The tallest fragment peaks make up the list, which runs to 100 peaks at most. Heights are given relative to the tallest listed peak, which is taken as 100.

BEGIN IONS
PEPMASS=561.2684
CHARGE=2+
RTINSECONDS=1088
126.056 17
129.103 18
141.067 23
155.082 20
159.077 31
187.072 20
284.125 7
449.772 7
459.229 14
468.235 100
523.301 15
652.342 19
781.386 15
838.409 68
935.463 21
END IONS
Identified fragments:
y8++ 468.235
y7 838.409
a2 159.077
y8 935.463
b2 187.072
internal PG 155.082
y5 652.342
y1-H2O 129.103
y6 781.386
y4 523.301
y8-H2O++ 459.229
b3 284.125
Best match: GEPGEEGRYK
Certainty: 0.99
Modifications: none | Elemental formula: C47H72N14O18 | Calculated monoisotopic mass: 1120.5149 Da | Precursor mass error: +6.5 ppm | Bonds covered: 5 of 9

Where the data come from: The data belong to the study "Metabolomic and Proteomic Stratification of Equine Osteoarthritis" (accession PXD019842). The sample was taken from Equus caballus. Synovial fluid from horses with varying osteoarthritis severity was analysed by label-free proteomics, both native and after ProteoMiner depletion. The study aims to find protein markers that stratify osteoarthritis severity. Sample details: material: synovial fluid; extract: ProteoMiner depleted. Peptides were produced with trypsin as the protease. The instrument was Q Exactive.